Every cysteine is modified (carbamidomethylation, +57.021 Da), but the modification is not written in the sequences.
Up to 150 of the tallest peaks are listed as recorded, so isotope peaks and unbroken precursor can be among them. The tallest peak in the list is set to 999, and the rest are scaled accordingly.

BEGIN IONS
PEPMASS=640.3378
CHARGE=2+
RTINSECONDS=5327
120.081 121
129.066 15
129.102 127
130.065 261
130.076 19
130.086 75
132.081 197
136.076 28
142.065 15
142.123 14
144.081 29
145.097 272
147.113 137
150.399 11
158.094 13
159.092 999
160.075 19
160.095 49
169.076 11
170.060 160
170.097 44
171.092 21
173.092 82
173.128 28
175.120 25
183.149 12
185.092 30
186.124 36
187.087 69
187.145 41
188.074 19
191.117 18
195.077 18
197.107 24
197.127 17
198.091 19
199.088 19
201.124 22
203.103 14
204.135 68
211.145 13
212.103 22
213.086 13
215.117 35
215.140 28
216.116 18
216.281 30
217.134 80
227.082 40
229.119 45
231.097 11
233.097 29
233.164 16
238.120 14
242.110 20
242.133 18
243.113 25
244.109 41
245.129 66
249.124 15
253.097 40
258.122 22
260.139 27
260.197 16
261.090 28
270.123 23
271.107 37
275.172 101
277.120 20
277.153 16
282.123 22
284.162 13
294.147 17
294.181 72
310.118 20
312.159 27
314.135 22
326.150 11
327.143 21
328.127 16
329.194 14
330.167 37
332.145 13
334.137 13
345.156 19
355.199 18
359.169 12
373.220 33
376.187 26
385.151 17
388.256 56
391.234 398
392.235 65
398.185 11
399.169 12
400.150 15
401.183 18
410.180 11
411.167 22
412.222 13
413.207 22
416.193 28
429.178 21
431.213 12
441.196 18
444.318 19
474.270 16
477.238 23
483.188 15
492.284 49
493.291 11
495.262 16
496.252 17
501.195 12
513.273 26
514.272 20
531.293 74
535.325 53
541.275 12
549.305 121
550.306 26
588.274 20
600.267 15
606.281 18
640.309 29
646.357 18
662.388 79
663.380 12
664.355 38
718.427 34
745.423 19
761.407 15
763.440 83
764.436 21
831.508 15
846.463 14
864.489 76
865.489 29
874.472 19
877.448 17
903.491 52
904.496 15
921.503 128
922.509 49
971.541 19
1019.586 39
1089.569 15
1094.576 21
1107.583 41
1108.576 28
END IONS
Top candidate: TAWGTTIGTPFK
Confidence in the match: 99%
Chemical formula: C60H90N14O17
Mass error: +0.2 ppm
Share of listed intensity explained: 56%
Bonds covered: 10 of 11
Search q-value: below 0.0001
From protein: Lipoprotein (PMI1837, B4EZS5)
Protein positions: 120-131
Taxon: Proteus mirabilis
Order taken from the database: T1-A2
Peak assignments:
120.081 → imm. F
129.102 → y1-H2O
130.086 → y1-NH3
145.097 → a2
147.113 → y1
159.092 → imm. W
160.095 → imm. W iso1
173.092 → b2
185.092 → internal TT-H2O
187.145 → internal TI-CO
197.127 → internal TI-H2O
203.103 → internal TT
215.140 → internal TI
216.116 → internal WG-CO
217.134 → internal PF-CO
244.109 → internal WG
245.129 → internal PF
258.122 → internal AW
277.153 → y2-NH3
294.181 → y2
327.143 → internal WGT-H2O
345.156 → internal WGT
359.169 → b3
373.220 → y7-H2O 2+
391.234 → y3
392.235 → y3 iso1
398.185 → b4-H2O
416.193 → b4
474.270 → y4-H2O
492.284 → y4
493.291 → y4 iso1
531.293 → y5-H2O
549.305 → y5
550.306 → y5 iso1
662.388 → y6
745.423 → y7-H2O
763.440 → y7
764.436 → y7 iso1
864.489 → y8
865.489 → y8 iso1
903.491 → y9-H2O
904.496 → y9-H2O iso1
921.503 → y9
922.509 → y9 iso1
1089.569 → y10-H2O
1107.583 → y10
Looks chimeric with: WTETVEFIAGK/2 at m/z 640.83, with y2 204.135, y3 275.172, y4 388.256, y5 535.325, y10 1094.576

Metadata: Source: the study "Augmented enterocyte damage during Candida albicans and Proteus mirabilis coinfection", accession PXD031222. Organisms in this study: Candida albicans and Proteus mirabilis HI4320. Sample conditions: strain: HI4320; medium: KBM cell culture medium; treatment: none (unconditioned medium); time: 5 h. The peptides come from proteins digested with trypsin. Analysis was carried out on Q Exactive HF.